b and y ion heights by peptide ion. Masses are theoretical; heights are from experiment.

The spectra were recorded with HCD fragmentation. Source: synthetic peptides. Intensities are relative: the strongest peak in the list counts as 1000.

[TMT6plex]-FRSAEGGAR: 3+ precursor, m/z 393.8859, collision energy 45
<peaks>
1. (175.119,1000) (y1)
2. (246.156,80) (y2)
3. (267.173,140) (b2++)
4. (303.178,110) (y3)
5. (360.199,650) (y4)
6. (377.239,220) (b1)
7. (410.729,90) (b5++)
8. (439.240,80) (b6++)
9. (489.242,180) (y5)
10. (560.279,100) (y6)
11. (647.311,150) (y7)
</peaks>

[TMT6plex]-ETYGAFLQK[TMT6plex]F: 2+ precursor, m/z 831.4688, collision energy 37
<peaks>
1. (359.213,720) (b1)
2. (460.260,570) (b2)
3. (523.344,600) (y2)
4. (623.324,370) (b3)
5. (651.403,550) (y3)
6. (680.345,590) (b4)
7. (748.929,340) (b9++)
8. (751.382,960) (b5)
9. (764.487,500) (y4)
10. (898.451,1000) (b6)
11. (911.555,400) (y5)
12. (982.592,160) (y6)
13. (1011.535,580) (b7)
14. (1039.614,490) (y7)
15. (1139.593,450) (b8)
16. (1202.677,300) (y8)
17. (1303.725,340) (y9)
</peaks>

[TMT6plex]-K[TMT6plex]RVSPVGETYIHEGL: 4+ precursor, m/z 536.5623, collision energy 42
<peaks>
1. (132.102,300) (y1)
2. (189.123,180) (y2)
3. (248.515,210) (b2+++)
4. (281.537,40) (b3+++)
5. (294.218,150) (b1++)
6. (310.548,190) (b4+++)
7. (318.166,30) (y3)
8. (342.899,190) (b5+++)
9. (372.268,150) (b2++)
10. (375.922,140) (b6+++)
11. (394.929,180) (b7+++)
12. (421.802,70) (b3++)
13. (437.943,490) (b8+++)
14. (455.225,460) (y4)
15. (465.318,90) (b4++)
16. (471.626,280) (b9+++)
17. (513.845,130) (b5++)
18. (563.379,240) (b6++)
19. (568.309,90) (y5)
20. (587.428,40) (b1)
21. (591.890,420) (b7++)
22. (656.411,1000) (b8++)
23. (706.935,820) (b9++)
24. (731.372,40) (y6)
25. (788.467,350) (b10++)
26. (832.420,30) (y7)
27. (1311.815,30) (b8)
</peaks>

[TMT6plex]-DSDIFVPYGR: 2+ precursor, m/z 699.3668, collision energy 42
<peaks>
1. (175.119,470) (y1)
2. (232.140,130) (y2)
3. (296.166,10) (y5++)
4. (345.197,280) (b1)
5. (395.204,30) (y3)
6. (432.229,190) (b2)
7. (492.257,430) (y4)
8. (547.256,1000) (b3)
9. (591.325,80) (y5)
10. (660.340,470) (b4)
11. (738.393,70) (y6)
12. (807.409,400) (b5)
13. (851.477,250) (y7)
14. (906.477,90) (b6)
15. (966.504,20) (y8)
16. (1053.536,120) (y9)
</peaks>

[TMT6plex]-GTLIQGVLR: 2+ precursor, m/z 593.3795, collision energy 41
<peaks>
1. (175.119,1000) (y1)
2. (287.192,150) (b1)
3. (288.203,90) (y2)
4. (388.239,280) (b2)
5. (444.293,110) (y4)
6. (501.323,820) (b3)
7. (572.352,110) (y5)
8. (614.407,620) (b4)
9. (685.436,120) (y6)
10. (742.466,310) (b5)
11. (798.520,110) (y7)
12. (799.488,720) (b6)
13. (898.556,160) (b7)
14. (899.567,150) (y8)
</peaks>

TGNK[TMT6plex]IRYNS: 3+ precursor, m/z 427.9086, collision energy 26
<peaks>
1. (106.050,170) (y1)
2. (159.076,260) (b2)
3. (273.119,90) (b3)
4. (315.692,140) (b4++)
5. (450.285,370) (b6++)
6. (505.303,360) (y6++)
7. (531.817,240) (b7++)
8. (539.257,270) (y4)
9. (562.325,720) (y7++)
10. (588.838,760) (b8++)
11. (590.835,1000) (y8++)
12. (630.377,100) (b4)
13. (652.341,510) (y5)
</peaks>

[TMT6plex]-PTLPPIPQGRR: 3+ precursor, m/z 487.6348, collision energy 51
<peaks>
1. (175.119,440) (y1)
2. (307.180,50) (y5++)
3. (327.223,10) (b1)
4. (331.220,20) (y2)
5. (388.242,20) (y3)
6. (428.271,970) (b2)
7. (516.300,20) (y4)
8. (541.355,1000) (b3)
9. (613.353,70) (y5)
10. (823.490,10) (y7)
</peaks>

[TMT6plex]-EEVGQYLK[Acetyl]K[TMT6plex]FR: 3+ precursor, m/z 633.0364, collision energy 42
<peaks>
1. (175.119,690) (y1)
2. (322.187,200) (y2)
3. (340.226,50) (y3++)
4. (359.213,530) (b1)
5. (425.279,60) (y4++)
6. (481.821,80) (y5++)
7. (488.255,1000) (b2)
8. (563.353,90) (y6++)
9. (587.324,590) (b3)
10. (627.382,160) (y7++)
11. (644.345,560) (b4)
12. (655.893,260) (y8++)
13. (679.445,120) (y3)
14. (705.427,260) (y9++)
15. (769.948,260) (y10++)
16. (772.404,990) (b5)
17. (788.461,130) (b9++)
18. (849.551,190) (y4)
19. (935.467,340) (b6)
20. (962.635,140) (y5)
21. (1048.551,140) (b7)
22. (1125.698,150) (y6)
23. (1218.657,80) (b8)
24. (1253.757,90) (y7)
25. (1310.778,210) (y8)
26. (1409.847,40) (y9)
</peaks>

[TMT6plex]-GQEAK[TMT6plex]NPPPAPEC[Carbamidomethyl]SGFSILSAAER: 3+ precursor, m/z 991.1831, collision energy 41
<peaks>
1. (175.119,160) (y1)
2. (287.192,60) (b1)
3. (304.162,20) (y2)
4. (375.199,30) (y3)
5. (415.250,110) (b2)
6. (446.236,60) (y4)
7. (486.798,220) (b5++)
8. (533.268,90) (y5)
9. (543.819,1000) (b6++)
10. (592.345,400) (b7++)
11. (615.330,160) (b4)
12. (640.872,50) (b8++)
13. (646.352,80) (y6)
14. (689.398,10) (b9++)
15. (724.917,50) (b10++)
16. (759.436,50) (y7)
17. (762.362,20) (y14++)
18. (837.964,10) (b12++)
19. (846.468,100) (y8)
20. (894.933,50) (y17++)
21. (972.588,120) (b5)
22. (993.536,60) (y9)
23. (1050.558,100) (y10)
24. (1086.631,280) (b6)
25. (1137.590,100) (y11)
26. (1183.684,20) (b7)
27. (1297.620,110) (y12)
28. (1426.663,50) (y13)
29. (1523.716,190) (y14)
30. (1594.753,50) (y15)
31. (1691.806,120) (y16)
32. (1885.911,20) (y18)
</peaks>

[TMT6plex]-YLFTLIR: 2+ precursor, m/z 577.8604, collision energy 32
<peaks>
1. (175.119,1000) (y1)
2. (288.203,40) (y2)
3. (393.234,290) (b1)
4. (401.287,30) (y3)
5. (502.335,50) (y4)
6. (506.318,190) (b2)
7. (649.403,190) (y5)
8. (653.386,210) (b3)
9. (754.434,620) (b4)
10. (762.487,310) (y6)
11. (867.518,890) (b5)
12. (980.602,420) (b6)
</peaks>

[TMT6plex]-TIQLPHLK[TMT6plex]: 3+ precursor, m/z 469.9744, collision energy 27
<peaks>
1. (313.713,240) (y3++)
2. (331.218,20) (b1)
3. (362.239,1000) (y4++)
4. (376.276,460) (y1)
5. (418.781,50) (y5++)
6. (444.302,140) (b2)
7. (460.282,680) (b6++)
8. (489.360,850) (y2)
9. (516.824,120) (b7++)
10. (539.353,20) (y7++)
11. (572.361,610) (b3)
12. (626.419,430) (y3)
13. (685.445,800) (b4)
14. (723.471,300) (y4)
15. (782.497,20) (b5)
16. (836.556,10) (y5)
</peaks>

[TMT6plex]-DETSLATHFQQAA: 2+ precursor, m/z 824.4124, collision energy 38
<peaks>
1. (161.092,70) (y2)
2. (289.151,40) (y3)
3. (345.197,450) (b1)
4. (474.240,410) (b2)
5. (542.777,260) (b8++)
6. (575.287,300) (b3)
7. (616.311,110) (b9++)
8. (662.319,880) (b4)
9. (680.341,90) (b10++)
10. (744.370,40) (b11++)
11. (775.404,800) (b5)
12. (846.441,1000) (b6)
13. (947.488,780) (b7)
14. (1084.547,40) (b8)
</peaks>

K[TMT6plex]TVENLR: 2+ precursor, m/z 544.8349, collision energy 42
<peaks>
1. (175.119,1000) (y1)
2. (288.203,130) (y2)
3. (402.246,400) (y3)
4. (459.313,430) (b2)
5. (558.381,410) (b3)
6. (687.424,350) (b4)
7. (801.467,320) (b5)
</peaks>